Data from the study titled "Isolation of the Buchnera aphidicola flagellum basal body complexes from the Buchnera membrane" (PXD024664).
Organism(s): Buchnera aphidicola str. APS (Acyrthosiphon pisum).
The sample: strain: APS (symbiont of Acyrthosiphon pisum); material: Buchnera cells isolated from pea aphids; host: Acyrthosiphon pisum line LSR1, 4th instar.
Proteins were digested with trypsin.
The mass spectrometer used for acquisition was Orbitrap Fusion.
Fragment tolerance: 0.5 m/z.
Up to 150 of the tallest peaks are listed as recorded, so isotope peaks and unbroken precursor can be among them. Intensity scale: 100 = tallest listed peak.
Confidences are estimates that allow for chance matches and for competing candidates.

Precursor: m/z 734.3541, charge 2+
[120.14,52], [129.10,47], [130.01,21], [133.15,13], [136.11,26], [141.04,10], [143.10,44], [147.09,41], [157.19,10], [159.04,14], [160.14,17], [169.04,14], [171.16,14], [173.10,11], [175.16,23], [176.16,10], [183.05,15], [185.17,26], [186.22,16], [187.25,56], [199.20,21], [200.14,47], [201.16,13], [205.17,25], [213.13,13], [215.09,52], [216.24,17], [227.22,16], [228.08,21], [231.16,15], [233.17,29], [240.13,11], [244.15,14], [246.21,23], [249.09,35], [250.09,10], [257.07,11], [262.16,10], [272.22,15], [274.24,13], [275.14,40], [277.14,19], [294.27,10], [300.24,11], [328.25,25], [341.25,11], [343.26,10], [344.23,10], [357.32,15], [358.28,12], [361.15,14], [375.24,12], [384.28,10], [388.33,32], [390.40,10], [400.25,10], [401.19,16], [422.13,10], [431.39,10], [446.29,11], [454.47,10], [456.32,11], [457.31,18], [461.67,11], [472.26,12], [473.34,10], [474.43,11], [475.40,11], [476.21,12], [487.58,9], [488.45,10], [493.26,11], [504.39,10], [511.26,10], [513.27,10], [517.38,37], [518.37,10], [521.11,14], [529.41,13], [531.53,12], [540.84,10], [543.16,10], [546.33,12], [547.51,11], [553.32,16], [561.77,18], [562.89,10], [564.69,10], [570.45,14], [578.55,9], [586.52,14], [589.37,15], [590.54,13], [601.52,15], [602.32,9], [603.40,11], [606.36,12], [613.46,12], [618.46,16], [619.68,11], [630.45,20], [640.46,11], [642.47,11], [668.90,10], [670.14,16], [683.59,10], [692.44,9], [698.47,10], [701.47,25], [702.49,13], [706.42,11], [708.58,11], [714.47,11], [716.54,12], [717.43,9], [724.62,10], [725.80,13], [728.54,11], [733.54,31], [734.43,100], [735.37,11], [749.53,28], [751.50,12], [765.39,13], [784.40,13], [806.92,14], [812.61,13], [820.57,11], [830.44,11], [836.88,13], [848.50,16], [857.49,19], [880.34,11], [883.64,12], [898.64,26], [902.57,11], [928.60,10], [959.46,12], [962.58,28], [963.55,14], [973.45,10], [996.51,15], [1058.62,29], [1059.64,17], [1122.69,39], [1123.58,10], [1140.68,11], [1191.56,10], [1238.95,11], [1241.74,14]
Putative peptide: MTIC[Carbamidomethyl]NM[Oxidation]AIEIGAK
Match confidence: firm
Modifications: carbamidomethylation on C4 and oxidation on M6
Theoretical neutral mass: 1466.6931 Da
Explained intensity: 21%
Bond coverage: 10 of 12
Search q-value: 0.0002
Annotated peaks:
ion	m/z
y1	147.09
y2-H2O	200.14
a2	205.17
b2-H2O	215.09
b2	233.17
y3	275.14
b3-H2O	328.25
y4	388.33
y5	517.38
y5 isotope	518.37
y10^2	561.77
y6-NH3	613.46
y6	630.45
y7	701.47
y7 isotope	702.49
y8	848.50
y9	962.58
y9 isotope	963.55
y10	1122.69
y10 isotope	1123.58